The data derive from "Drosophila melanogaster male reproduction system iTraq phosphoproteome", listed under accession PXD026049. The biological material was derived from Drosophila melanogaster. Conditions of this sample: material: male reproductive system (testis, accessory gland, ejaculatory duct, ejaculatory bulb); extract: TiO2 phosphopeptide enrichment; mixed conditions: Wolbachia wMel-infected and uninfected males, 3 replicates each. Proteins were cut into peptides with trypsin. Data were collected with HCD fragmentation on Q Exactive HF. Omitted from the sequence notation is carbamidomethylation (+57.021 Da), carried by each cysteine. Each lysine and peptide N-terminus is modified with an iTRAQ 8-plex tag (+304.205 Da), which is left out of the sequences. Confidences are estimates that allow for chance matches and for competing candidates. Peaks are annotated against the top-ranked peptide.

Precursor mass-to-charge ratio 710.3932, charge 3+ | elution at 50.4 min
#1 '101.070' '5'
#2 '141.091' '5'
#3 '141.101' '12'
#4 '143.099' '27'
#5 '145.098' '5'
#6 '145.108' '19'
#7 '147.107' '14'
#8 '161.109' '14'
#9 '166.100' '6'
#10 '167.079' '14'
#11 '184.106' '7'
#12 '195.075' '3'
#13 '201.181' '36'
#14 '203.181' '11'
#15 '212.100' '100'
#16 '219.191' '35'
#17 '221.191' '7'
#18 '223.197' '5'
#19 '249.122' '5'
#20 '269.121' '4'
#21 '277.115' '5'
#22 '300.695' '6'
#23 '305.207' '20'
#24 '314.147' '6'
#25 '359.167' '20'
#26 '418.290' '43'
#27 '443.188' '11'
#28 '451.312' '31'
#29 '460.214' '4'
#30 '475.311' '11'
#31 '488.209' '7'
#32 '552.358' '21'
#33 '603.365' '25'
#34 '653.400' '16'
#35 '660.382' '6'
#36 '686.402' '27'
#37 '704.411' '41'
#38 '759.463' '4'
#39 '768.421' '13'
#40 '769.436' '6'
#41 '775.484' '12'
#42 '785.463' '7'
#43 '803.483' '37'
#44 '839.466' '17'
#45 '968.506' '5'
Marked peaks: 451.312 y1 +K, 552.358 y2 +T, 653.400 y3 +T, 768.421 y4 +D, 839.466 y5 +A, 968.506 y6 +E, 418.290 b1 +L, 475.311 b2 +G, 603.365 b3 +Q, 704.411 b4 +T, 803.483 b5 +V, 686.402 b4-H2O, 785.463 b5-H2O, 775.484 a5, 359.167 int(PNF), 488.209 int(PNFE), 101.070 immonium Q, 305.207 intact tag
Ranked matches:
  LGQTVPNFEADTTK [99%]
Molecular formula: C80[13C]14H153N23[15N]2O30
Calculated mass: 2128.1626 Da
Precursor error: -2.2 ppm
Bonds covered: 11 of 13
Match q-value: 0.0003
Neutral mass: 2128.158 Da
Order not fixed by the main ion series: P6-F8